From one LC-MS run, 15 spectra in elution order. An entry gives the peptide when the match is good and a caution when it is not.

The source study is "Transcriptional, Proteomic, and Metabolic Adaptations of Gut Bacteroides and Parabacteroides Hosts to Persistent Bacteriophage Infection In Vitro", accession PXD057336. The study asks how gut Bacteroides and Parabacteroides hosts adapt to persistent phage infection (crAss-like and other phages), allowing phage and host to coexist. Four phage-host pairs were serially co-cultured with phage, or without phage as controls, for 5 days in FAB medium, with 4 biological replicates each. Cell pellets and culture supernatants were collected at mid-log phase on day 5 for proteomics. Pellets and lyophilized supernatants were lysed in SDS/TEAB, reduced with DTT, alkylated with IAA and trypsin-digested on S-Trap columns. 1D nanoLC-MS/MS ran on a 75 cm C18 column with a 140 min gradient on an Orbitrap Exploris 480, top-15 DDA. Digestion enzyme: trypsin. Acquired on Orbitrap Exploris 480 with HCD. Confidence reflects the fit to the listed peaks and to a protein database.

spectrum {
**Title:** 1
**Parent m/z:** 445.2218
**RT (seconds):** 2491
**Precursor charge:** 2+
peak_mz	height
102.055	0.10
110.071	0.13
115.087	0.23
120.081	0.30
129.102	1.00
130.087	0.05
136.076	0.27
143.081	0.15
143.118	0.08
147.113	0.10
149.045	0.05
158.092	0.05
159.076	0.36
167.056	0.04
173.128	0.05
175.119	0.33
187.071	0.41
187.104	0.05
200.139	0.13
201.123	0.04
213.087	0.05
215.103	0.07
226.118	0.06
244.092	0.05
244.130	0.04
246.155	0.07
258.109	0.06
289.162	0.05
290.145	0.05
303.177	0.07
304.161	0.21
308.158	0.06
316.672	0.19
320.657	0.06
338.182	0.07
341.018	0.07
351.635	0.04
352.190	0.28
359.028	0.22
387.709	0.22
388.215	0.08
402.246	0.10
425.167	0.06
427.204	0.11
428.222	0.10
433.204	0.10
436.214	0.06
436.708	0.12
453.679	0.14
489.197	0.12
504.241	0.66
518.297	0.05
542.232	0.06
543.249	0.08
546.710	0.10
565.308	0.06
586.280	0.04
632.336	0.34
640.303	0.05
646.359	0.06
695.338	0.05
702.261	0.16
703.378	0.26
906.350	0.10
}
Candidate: DAAKAEER (very high, 99%)
Fragment matches: 102.055 is imm E; 115.087 is int(AA-CO); 143.081 is int(AA); 158.092 is y1-NH3; 159.076 is a2; 175.119 is y1; 187.071 is b2; 200.139 is int(AK); 258.109 is b3; 304.161 is y2; 308.158 is y5-NH3++; 316.672 is y5++; 352.190 is y6++; 387.709 is y7++; 433.204 is y3; 436.214 is parent-H2O++; 436.708 is parent-NH3++; 504.241 is y4; 586.280 is b6; 632.336 is y5; 703.378 is y6

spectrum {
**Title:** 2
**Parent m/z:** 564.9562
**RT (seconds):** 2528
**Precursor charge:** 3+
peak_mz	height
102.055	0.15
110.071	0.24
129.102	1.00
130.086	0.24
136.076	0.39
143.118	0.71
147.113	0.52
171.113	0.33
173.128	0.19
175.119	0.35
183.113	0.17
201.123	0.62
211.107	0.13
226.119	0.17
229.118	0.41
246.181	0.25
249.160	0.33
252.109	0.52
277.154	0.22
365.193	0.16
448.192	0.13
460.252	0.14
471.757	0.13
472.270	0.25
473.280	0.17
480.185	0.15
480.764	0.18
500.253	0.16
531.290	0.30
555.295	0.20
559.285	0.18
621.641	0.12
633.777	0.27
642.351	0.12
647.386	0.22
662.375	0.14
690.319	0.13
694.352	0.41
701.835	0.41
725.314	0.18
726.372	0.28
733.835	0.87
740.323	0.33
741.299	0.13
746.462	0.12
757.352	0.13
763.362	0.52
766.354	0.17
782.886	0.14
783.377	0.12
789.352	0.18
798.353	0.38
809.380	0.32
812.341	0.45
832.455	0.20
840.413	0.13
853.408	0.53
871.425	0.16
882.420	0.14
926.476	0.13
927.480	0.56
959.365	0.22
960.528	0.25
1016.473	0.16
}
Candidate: KGEDIVNKN[Deamidated]YAAVDR (high, 90%)
Fragment matches: 102.055 is imm E; 136.076 is imm Y; 175.119 is y1; 460.252 is y4; 531.290 is y5; 559.285 is parent-NH3+++; 642.351 is b6; 694.352 is y6; 782.886 is y14++; 809.380 is y7

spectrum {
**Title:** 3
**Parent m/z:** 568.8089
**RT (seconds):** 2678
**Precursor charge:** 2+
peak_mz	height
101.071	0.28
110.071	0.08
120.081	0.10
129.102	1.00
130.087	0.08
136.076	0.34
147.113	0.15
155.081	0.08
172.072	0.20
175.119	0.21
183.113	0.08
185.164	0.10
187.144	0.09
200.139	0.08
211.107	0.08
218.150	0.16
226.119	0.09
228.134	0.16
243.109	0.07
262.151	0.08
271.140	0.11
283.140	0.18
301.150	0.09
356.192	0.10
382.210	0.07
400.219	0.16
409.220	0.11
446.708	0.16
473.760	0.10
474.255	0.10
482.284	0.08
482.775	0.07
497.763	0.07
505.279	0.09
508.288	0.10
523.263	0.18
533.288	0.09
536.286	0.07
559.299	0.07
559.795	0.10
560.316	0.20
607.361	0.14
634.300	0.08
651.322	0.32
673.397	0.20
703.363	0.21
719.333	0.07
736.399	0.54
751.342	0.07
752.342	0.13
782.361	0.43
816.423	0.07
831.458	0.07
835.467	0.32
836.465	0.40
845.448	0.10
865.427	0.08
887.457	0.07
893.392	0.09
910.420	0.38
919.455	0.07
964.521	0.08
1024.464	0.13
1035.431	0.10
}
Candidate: ATQYLADAKR (very high, 99%)
Fragment matches: 101.071 is imm Q; 136.076 is imm Y; 155.081 is b2-H2O; 175.119 is y1; 283.140 is b3-H2O; 301.150 is b3; 473.760 is y8-H2O++; 474.255 is y8-NH3++; 533.288 is y9++; 560.316 is y5; 673.397 is y6; 836.465 is y7; 964.521 is y8

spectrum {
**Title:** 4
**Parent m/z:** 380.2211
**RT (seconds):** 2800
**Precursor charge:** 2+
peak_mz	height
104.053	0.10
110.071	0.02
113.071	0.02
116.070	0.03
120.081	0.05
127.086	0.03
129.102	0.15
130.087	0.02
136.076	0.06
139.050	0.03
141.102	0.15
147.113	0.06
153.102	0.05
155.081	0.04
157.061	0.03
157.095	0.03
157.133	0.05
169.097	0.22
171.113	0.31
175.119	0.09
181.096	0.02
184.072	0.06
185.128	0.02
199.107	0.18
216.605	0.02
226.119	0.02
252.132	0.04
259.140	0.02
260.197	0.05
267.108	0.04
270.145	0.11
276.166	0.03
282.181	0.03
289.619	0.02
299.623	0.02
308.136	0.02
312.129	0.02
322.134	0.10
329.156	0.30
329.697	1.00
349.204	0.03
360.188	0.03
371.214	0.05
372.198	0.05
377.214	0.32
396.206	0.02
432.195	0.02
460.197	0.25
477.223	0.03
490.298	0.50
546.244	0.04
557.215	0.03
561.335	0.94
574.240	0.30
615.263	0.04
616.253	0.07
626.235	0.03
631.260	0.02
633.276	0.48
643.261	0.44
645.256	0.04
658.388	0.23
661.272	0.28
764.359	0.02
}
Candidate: TPAITTR (very high, 99%)
Fragment matches: 141.102 is int(PA-CO); 157.133 is int(AI-CO); 169.097 is int(PA); 171.113 is a2; 175.119 is y1; 181.096 is b2-H2O; 185.128 is int(AI); 199.107 is b2; 252.132 is b3-H2O; 259.140 is y2-NH3; 270.145 is b3; 276.166 is y2; 282.181 is int(PAI); 329.697 is y6++; 360.188 is y3-NH3; 371.214 is parent-H2O++; 377.214 is y3; 490.298 is y4; 561.335 is y5; 658.388 is y6

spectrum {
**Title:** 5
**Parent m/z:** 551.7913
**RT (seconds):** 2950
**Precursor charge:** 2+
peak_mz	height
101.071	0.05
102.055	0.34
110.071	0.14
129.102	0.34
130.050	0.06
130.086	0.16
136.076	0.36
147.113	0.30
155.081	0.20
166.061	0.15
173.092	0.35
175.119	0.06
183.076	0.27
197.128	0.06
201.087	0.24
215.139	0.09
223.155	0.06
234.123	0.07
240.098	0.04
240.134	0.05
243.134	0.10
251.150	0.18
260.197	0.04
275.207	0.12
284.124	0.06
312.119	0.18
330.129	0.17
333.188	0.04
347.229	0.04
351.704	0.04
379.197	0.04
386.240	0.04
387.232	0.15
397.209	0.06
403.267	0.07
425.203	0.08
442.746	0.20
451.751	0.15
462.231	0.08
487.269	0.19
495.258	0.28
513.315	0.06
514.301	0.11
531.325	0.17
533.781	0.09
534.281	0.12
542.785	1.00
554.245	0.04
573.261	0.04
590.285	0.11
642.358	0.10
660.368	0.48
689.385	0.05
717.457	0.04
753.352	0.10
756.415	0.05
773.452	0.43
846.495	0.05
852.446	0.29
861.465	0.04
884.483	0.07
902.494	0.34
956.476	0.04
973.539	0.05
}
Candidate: EAELEQQKK (very high, 99%)
Fragment matches: 101.071 is imm Q; 102.055 is a1; 129.102 is y1-H2O; 130.086 is y1-NH3; 147.113 is y1; 173.092 is a2; 183.076 is b2-H2O; 201.087 is b2; 215.139 is int(EL-CO); 243.134 is int(EL); 275.207 is y2; 312.119 is b3-H2O; 330.129 is b3; 386.240 is y3-NH3; 387.232 is y6++; 403.267 is y3; 425.203 is b4-H2O; 442.746 is y7-H2O++; 451.751 is y7++; 487.269 is y8++; 513.315 is y4-H2O; 514.301 is y4-NH3; 531.325 is y4; 542.785 is parent-H2O++; 554.245 is b5-H2O; 642.358 is y5-H2O; 660.368 is y5; 773.452 is y6; 884.483 is y7-H2O; 902.494 is y7; 956.476 is b8; 973.539 is y8

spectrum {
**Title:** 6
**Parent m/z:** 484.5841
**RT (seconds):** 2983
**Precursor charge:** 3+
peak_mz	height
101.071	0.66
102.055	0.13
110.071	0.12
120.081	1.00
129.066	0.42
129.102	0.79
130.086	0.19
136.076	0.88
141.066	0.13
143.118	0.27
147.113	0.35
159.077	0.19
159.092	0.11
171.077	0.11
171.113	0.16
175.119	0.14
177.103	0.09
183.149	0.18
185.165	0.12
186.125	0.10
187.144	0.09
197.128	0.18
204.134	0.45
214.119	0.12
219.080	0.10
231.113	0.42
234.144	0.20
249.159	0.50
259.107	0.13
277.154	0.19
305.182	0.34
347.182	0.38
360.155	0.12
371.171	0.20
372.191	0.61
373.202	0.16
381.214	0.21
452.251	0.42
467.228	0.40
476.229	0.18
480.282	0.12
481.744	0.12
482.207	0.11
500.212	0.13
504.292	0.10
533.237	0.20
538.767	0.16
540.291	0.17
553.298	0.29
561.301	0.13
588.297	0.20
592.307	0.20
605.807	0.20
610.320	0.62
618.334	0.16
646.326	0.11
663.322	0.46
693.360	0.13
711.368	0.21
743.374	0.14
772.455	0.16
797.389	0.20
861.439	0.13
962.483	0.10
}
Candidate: YLVNTGWNGSGKR (high, 95%)
Fragment matches: 136.076 is imm Y; 159.092 is imm W; 175.119 is y1; 249.159 is a2; 277.154 is b2; 481.744 is y9++; 504.292 is y5; 538.767 is y10++; 588.297 is y11++; 618.334 is y6; 861.439 is y8; 962.483 is y9

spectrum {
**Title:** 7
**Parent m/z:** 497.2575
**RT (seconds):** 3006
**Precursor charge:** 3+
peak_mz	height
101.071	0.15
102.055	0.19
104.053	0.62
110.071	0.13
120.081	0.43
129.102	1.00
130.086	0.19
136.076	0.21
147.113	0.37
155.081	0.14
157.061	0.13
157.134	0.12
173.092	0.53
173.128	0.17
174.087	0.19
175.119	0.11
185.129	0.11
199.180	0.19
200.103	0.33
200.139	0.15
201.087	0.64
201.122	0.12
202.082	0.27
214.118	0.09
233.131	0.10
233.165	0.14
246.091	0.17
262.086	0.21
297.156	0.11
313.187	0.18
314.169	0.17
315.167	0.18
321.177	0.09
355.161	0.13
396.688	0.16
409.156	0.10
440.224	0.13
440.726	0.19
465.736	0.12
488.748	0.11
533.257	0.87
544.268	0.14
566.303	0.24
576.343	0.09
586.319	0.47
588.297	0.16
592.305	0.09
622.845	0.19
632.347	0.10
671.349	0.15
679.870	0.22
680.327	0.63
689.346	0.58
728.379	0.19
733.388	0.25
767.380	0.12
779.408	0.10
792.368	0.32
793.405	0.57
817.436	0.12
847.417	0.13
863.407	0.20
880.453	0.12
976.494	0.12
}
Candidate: NSIAQIAPHYTM[Oxidation]K (moderate, 75%)
Fragment matches: 101.071 is imm Q; 104.053 is imm M; 110.071 is imm H; 129.102 is y1-H2O; 130.086 is y1-NH3; 136.076 is imm Y; 147.113 is y1; 174.087 is a2; 202.082 is b2; 297.156 is b3-H2O; 313.187 is int(IAQ); 315.167 is b3; 396.688 is y6++; 488.748 is y8++; 544.268 is y9-NH3++; 588.297 is y10++; 792.368 is y6; 863.407 is y7; 976.494 is y8

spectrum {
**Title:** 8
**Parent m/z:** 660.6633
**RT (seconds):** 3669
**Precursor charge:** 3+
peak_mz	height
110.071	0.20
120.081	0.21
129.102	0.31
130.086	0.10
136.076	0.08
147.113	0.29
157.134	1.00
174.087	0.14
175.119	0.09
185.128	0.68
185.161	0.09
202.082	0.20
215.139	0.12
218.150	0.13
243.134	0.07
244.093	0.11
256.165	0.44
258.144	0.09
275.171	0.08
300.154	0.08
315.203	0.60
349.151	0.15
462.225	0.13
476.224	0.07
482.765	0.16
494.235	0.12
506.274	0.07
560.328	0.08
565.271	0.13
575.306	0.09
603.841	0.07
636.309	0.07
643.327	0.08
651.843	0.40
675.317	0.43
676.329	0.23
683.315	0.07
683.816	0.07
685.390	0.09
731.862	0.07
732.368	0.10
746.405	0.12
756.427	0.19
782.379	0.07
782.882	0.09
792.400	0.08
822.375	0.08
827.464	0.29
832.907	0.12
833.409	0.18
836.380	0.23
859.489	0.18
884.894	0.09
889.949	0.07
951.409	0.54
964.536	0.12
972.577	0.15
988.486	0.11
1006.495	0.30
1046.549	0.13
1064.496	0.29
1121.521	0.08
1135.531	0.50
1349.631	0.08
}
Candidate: NSLTTLPMGGGKGGSDFSPR as its M+1 isotope (very high, 99%)
Fragment matches: 120.081 is imm F; 174.087 is a2; 175.119 is y1; 202.082 is b2; 506.274 is y4; 675.317 is y14++; 731.862 is y15++; 732.368 is y15++ isotope; 782.379 is y16++; 782.882 is y16++ isotope; 822.375 is y8; 832.907 is y17++; 833.409 is y17++ isotope; 1064.496 is y11; 1121.521 is y12; 1349.631 is y14

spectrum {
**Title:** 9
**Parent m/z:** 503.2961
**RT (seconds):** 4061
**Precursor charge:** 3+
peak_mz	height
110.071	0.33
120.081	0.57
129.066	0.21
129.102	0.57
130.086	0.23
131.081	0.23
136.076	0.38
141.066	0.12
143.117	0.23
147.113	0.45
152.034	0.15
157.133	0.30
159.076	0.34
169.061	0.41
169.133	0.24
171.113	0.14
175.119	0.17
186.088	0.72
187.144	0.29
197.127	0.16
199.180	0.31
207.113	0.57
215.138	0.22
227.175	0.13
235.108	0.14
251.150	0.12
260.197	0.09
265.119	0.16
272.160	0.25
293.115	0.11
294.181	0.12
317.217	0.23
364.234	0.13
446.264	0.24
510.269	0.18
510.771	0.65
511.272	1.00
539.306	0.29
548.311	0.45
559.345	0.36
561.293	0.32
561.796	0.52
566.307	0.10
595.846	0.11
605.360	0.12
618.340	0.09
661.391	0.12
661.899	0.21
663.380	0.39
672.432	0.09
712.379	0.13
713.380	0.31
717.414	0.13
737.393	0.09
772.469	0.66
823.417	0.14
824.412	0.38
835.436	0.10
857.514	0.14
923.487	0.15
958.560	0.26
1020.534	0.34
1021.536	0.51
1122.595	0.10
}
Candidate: GQLIHTNALIEGLK as its M+1 isotope (very high, 99%)
Fragment matches: 110.071 is imm H; 129.102 is y1-H2O; 130.086 is y1-NH3; 147.113 is y1; 169.061 is b2-NH3; 186.088 is b2; 260.197 is y2; 317.217 is y3; 364.234 is int(LIH); 446.264 is y4; 539.306 is y10-H2O++; 548.311 is y10++; 559.345 is y5; 595.846 is y11-H2O++; 661.391 is y12++; 661.899 is y12++ isotope; 672.432 is y6; 835.436 is b8; 857.514 is y8; 958.560 is y9

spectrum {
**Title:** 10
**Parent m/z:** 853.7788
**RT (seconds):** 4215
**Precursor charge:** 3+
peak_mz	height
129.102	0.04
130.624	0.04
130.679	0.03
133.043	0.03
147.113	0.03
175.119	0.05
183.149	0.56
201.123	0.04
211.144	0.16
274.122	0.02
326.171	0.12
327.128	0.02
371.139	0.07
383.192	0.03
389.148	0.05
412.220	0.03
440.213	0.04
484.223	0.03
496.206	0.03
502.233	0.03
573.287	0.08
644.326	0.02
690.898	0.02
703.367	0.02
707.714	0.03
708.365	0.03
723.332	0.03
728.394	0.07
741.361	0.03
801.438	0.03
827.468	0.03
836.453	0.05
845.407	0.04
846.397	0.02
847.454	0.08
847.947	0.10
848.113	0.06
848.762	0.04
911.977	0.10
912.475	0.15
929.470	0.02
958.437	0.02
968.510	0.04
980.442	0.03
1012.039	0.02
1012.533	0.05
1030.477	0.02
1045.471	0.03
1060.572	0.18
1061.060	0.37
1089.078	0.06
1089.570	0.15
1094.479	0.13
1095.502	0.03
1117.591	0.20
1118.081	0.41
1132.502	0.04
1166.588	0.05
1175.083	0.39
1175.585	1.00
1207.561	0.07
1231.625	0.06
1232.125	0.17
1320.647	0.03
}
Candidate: PIDGGPSIEGQEVEIGGPSVNPVRR (high, 90%)
Fragment matches: 175.119 is y1; 183.149 is a2; 211.144 is b2; 326.171 is b3; 327.128 is int(DGGP); 383.192 is b4; 412.220 is a5; 440.213 is b5; 827.468 is y7; 847.454 is y16++; 848.113 is parent-NH3+++; 911.977 is y17++; 912.475 is y17++ isotope; 968.510 is y18++; 1012.039 is y19++; 1012.533 is y19++ isotope; 1060.572 is y20++; 1089.078 is y21++; 1089.570 is y21++ isotope; 1117.591 is y22++; 1166.588 is y23-NH3++; 1175.083 is y23++; 1175.585 is y23++ isotope; 1231.625 is y24++; 1232.125 is y24++ isotope

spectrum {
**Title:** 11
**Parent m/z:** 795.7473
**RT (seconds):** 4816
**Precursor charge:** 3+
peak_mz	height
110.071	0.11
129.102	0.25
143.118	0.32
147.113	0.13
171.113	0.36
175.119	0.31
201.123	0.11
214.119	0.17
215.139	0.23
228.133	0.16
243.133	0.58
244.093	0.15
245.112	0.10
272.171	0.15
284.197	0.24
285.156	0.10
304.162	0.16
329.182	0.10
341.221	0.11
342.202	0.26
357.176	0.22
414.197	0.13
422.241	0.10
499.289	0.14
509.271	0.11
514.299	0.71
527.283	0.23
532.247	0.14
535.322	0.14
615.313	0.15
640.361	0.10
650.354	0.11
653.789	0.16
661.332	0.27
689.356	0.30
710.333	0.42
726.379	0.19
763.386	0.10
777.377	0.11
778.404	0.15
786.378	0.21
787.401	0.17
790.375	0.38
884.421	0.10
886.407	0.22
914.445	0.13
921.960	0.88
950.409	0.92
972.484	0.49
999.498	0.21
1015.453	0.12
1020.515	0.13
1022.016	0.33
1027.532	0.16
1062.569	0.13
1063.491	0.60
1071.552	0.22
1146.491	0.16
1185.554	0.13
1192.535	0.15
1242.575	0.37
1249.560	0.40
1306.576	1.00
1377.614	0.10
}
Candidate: LEVVTPEENMGDVIGDLNKRR as its M+1 isotope (high, 90%)
Fragment matches: 175.119 is y1; 215.139 is a2; 243.133 is b2; 342.202 is b3; 921.960 is y16++; 972.484 is y17++; 1022.016 is y18++; 1071.552 is y19++

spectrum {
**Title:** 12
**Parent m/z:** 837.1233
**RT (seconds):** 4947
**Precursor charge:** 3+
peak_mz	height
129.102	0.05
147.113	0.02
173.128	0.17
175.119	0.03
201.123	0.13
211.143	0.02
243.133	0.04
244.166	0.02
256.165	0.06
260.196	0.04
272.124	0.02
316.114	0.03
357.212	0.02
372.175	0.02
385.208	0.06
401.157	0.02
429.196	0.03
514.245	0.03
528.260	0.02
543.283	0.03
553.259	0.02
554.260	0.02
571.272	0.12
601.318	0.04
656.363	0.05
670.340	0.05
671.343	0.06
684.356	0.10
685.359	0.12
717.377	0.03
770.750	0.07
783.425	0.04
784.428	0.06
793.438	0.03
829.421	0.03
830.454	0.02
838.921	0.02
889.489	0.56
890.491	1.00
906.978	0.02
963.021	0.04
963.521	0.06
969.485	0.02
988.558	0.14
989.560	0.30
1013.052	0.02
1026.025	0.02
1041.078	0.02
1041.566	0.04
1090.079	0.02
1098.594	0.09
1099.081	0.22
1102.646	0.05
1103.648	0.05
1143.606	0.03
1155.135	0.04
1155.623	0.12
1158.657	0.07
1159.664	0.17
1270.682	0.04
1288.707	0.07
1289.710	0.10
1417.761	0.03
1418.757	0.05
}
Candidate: SLLNGVLVQDRDLN[Deamidated]IEKPEDLK (very low, 35%) / SLLNGVLVQ[Deamidated]DRDLNIEKPEDLK (very low, 5%)
Fragment matches (first sequence): 129.102 is y1-H2O; 147.113 is y1; 173.128 is a2; 201.123 is b2; 260.196 is y2; 357.212 is y3-H2O; 601.318 is y5; 906.978 is y15++; 963.521 is y16++; 1013.052 is y17++; 1041.566 is y18++; 1090.079 is y19-NH3++; 1098.594 is y19++; 1155.135 is y20++

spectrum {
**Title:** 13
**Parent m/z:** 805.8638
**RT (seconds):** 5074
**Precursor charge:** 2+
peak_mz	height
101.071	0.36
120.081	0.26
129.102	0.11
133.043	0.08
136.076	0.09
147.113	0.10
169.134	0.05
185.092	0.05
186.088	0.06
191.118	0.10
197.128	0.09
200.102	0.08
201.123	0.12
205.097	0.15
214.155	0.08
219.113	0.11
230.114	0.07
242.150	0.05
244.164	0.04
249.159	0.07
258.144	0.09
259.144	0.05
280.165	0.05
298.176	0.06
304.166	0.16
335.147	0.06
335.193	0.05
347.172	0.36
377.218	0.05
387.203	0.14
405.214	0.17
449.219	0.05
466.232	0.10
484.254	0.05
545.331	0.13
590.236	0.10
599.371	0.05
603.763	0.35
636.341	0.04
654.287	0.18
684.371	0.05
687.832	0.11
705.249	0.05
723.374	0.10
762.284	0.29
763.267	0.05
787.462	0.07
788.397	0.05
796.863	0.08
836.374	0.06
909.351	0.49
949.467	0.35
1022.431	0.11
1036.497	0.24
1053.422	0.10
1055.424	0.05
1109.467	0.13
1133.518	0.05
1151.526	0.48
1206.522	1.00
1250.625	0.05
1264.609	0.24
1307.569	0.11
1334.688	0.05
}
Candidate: FGVTPSIFGDASD[Dehydrated]C[Carbamidomethyl]R (low, 55%) / FGVTPSIFGDAS[Dehydrated]DC[Carbamidomethyl]R (very low, 30%)
Fragment matches (first sequence): 120.081 is imm F; 133.043 is imm C(cam); 185.092 is int(PS); 201.123 is int(VT); 205.097 is b2; 258.144 is int(GVT); 280.165 is int(VTP-H2O); 298.176 is int(VTP); 304.166 is b3; 335.147 is y2; 377.218 is a4; 387.203 is b4-H2O; 405.214 is b4; 484.254 is b5-H2O; 590.236 is y5; 603.763 is y11++; 654.287 is y12++; 684.371 is b7-H2O; 762.284 is y7; 796.863 is parent-H2O++; 909.351 is y8; 1022.431 is y9; 1109.467 is y10; 1206.522 is y11; 1307.569 is y12

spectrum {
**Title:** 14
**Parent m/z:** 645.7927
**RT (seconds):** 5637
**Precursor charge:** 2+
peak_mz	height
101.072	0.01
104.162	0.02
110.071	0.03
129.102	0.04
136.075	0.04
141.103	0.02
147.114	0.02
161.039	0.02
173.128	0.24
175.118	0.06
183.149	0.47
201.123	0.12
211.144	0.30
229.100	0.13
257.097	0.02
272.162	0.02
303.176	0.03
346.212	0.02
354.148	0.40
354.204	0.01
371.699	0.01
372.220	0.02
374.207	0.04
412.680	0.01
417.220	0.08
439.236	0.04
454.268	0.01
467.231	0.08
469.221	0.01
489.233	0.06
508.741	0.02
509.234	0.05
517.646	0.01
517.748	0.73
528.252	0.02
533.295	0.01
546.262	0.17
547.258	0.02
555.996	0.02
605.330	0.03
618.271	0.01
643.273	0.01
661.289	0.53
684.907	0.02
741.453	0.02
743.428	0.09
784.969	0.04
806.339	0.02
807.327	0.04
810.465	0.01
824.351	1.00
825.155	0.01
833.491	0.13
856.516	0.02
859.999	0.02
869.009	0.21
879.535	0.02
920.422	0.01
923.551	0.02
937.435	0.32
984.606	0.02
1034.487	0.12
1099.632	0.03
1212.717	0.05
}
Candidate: C[Pyro-carbamidomethyl]IPLYDENQR (moderate, 75%)
Fragment matches: 101.072 is imm Q; 136.075 is imm Y; 175.118 is y1; 183.149 is int(IP-CO); 211.144 is int(IP); 229.100 is a2; 257.097 is b2; 303.176 is y2; 354.148 is b3; 374.207 is int(PLY); 412.680 is y6++; 417.220 is y3; 439.236 is a4; 467.231 is b4; 469.221 is y7++; 489.233 is int(PLYD); 508.741 is y8-H2O++; 509.234 is y8-NH3++; 517.748 is y8++; 528.252 is y4-H2O; 546.262 is y4; 618.271 is int(PLYDE); 643.273 is y5-H2O; 661.289 is y5; 806.339 is y6-H2O; 807.327 is y6-NH3; 824.351 is y6; 937.435 is y7; 1034.487 is y8

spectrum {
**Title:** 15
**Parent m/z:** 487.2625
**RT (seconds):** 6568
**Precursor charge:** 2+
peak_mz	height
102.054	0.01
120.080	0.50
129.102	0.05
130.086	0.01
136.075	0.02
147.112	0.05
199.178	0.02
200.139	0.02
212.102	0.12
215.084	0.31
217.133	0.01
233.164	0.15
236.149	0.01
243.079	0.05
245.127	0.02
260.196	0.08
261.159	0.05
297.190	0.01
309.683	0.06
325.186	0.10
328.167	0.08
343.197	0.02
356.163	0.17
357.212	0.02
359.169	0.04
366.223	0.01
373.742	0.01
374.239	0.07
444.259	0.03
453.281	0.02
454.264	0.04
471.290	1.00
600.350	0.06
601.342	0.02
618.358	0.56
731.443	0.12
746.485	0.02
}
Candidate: C[Pyro-carbamidomethyl]VIFPNLK (moderate, 75%)
Fragment matches: 120.080 is imm F; 129.102 is y1-H2O; 130.086 is y1-NH3; 147.112 is y1; 212.102 is int(PN); 215.084 is a2; 217.133 is int(FP-CO); 233.164 is int(IF-CO); 236.149 is y4++; 243.079 is b2; 245.127 is int(FP); 260.196 is y2; 261.159 is int(IF); 309.683 is y5++; 325.186 is int(PNL); 328.167 is a3; 356.163 is b3; 357.212 is y3-NH3; 359.169 is int(FPN); 366.223 is y6++; 374.239 is y3; 453.281 is y4-H2O; 454.264 is y4-NH3; 471.290 is y4; 618.358 is y5; 731.443 is y6